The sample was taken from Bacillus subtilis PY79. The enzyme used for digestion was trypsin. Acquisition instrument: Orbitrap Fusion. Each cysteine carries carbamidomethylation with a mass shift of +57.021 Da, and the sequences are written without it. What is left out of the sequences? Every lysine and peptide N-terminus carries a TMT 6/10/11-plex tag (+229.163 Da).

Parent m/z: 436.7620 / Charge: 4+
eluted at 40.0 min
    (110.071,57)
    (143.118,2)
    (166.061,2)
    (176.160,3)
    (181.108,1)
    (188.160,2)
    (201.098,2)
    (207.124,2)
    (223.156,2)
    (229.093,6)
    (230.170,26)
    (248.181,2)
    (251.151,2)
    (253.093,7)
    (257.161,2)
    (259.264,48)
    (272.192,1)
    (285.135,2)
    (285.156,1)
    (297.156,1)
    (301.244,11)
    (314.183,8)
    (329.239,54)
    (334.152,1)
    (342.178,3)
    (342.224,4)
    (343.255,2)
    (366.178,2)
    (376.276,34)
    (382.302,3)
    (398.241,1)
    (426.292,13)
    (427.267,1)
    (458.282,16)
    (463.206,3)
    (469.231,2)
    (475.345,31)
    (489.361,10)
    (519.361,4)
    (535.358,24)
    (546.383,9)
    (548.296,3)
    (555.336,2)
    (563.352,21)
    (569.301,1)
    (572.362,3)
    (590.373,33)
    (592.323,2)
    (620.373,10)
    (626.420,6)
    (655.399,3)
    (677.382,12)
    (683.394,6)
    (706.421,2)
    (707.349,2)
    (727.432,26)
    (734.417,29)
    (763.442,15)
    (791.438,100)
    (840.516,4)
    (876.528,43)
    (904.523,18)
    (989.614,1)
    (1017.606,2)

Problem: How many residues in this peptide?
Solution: Number of residues: 13.

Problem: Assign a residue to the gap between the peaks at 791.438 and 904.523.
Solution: Taking the difference yields 113.085, in agreement with leucine or isoleucine (L/I), residue mass 113.084.

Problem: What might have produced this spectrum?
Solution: VPHGGGGIIHDVK
Confidence: high, 99%
Runners-up: none in contention

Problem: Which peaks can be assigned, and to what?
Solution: 791.438 (b7); 110.071 (imm H); 329.239 (b1); 876.528 (a8); 376.276 (y1); 590.373 (y3); 475.345 (y2); 734.417 (b6); 727.432 (y4); 230.170 (cleaved tag); 535.358 (a3); 563.352 (b3); 904.523 (b8); 763.442 (a7); 426.292 (b2); 301.244 (a1); 620.373 (b4); 253.093 (int HD); 229.093 (int GGGG); 840.516 (y5); 572.362 (y3-H2O); 463.206 (int PHGGGG); 1017.606 (b9); 251.151 (int IH); 223.156 (int IH-CO); 366.178 (int IHD); 706.421 (a6); 285.156 (int GGGI); 989.614 (a9)

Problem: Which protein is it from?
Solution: DNA-directed RNA polymerase subunit beta (rpoB, P37870), residues 879 to 891.

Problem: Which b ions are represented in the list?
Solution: b1, b2, b3, b4, b6, b7, b8 and b9.

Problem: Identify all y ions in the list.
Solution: y1, y2, y3, y4 and y5.

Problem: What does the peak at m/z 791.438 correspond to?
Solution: At m/z 791.438: b7, corresponding to the first 7 residues (VPHGGGG), charge 1+.